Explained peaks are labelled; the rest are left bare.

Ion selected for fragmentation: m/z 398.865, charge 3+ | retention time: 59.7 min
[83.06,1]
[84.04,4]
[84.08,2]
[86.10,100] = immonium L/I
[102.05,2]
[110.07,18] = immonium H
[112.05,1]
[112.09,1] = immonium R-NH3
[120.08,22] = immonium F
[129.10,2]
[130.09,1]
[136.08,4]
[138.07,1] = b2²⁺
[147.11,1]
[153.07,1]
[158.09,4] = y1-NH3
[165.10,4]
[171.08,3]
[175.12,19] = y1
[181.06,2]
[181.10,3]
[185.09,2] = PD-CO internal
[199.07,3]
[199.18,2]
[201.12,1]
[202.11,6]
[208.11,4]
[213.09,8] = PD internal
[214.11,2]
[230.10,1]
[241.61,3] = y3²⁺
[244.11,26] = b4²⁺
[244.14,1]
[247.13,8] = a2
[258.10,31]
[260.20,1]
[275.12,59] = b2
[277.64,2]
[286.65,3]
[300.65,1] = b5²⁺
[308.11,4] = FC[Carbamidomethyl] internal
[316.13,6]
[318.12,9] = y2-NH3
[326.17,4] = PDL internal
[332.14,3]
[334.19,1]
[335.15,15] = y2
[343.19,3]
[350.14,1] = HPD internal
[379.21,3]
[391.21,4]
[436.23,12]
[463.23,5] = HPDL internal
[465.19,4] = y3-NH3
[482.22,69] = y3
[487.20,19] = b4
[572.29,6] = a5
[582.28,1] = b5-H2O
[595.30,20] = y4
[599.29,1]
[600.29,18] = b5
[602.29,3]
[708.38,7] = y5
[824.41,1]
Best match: HHPDLIFC[Carbamidomethyl]R
How sure: 90%
Lower-ranked matches: none
Modified residues: carbamidomethylation on C8
Chemical formula: C53H79N17O13S
Calculated mass: 1193.5764 Da
Matched intensity: 78%
Backbone bonds with an ion: 6 of 8

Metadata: The biological material was derived from Homo sapiens. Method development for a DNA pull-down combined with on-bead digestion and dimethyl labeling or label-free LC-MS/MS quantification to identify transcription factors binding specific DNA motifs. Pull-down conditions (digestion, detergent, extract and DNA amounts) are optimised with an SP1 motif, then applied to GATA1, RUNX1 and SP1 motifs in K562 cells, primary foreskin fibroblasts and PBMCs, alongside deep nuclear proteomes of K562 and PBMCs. Sample conditions: strain: K562; treatment: none (nuclear proteome); extract: nuclear extract, FASP digest; method: label-free, SAX fractionation; fraction: SAX pH 11. Precursor fragmentation: HCD.